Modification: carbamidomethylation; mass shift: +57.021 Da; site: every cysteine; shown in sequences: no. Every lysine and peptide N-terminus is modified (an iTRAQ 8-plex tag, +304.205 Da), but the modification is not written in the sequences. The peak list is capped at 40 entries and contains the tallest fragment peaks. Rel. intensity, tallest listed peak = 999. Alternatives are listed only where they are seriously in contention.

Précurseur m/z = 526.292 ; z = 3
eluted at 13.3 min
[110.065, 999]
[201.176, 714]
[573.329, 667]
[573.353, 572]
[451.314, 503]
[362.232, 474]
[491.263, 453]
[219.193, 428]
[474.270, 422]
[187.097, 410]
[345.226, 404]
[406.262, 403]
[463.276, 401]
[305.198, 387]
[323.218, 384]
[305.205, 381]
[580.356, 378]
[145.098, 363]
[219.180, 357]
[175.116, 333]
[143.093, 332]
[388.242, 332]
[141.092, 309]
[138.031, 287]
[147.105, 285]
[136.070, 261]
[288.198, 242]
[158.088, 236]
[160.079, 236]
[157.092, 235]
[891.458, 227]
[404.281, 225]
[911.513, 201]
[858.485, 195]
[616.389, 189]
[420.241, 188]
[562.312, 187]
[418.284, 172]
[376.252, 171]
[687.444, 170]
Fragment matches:
175.116	y1
345.226	y3
362.232	b1
420.241	y8-H2O 2+
463.276	a2
474.270	y4
562.312	b3
573.329	y5
891.458	b7
Top candidate: GEAGTGNIVEAVR
Assignment confidence: near certain
Formula: C59[13C]7H113N20[15N]O23
Calculated mass: 1575.8523 Da
Intensity explained: 23%
Measured neutral mass: 1575.854 Da
Residues whose order the peaks leave open: E2-A3, G4-N7, A11-V12

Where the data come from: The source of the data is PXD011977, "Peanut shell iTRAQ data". The sample was taken from Arachis hypogaea. iTRAQ-labelled peptides pooled, fractionated by high-pH (pH 9.8) reversed-phase HPLC on a Prominence system, fractions analysed on a TripleTOF 5600. Experimental condition: run type: fraction series; material: shell; extract: high-pH reversed-phase peptide fraction; itraq channels: mixed treatment conditions. The peptides come from proteins digested with trypsin. Instrument for these spectra: TripleTOF 5600.